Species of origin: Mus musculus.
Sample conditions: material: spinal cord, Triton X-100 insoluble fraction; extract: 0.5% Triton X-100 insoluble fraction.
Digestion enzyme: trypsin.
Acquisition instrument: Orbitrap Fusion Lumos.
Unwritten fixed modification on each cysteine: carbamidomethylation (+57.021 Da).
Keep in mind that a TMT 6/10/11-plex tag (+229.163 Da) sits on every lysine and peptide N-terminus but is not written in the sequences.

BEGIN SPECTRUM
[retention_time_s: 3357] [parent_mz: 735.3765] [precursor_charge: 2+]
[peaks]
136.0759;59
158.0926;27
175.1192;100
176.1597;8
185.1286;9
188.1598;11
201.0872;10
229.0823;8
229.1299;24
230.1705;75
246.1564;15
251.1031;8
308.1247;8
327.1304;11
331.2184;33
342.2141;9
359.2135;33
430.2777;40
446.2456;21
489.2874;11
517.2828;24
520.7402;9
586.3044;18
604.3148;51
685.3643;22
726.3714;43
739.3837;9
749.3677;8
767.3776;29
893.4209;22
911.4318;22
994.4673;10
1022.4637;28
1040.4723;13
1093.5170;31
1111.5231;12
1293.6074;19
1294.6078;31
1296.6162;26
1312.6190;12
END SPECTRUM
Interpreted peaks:
158.0926 y1-NH3
175.1192 y1
229.1299 y2-NH3
230.1705 cleaved tag
246.1564 y2
342.2141 y3-NH3
430.2777 y4
726.3714 parent-H2O^2+
1022.4637 b7-H2O
1040.4723 b7
1093.5170 y10
First choice: FDSWAGM(+15.99)ALAR
Conf.: 0.99
Modified residues: oxidation on M7
Molecular formula: C63[13C]4H101N16[15N]O18S
Cleavages seen: 4 of 10
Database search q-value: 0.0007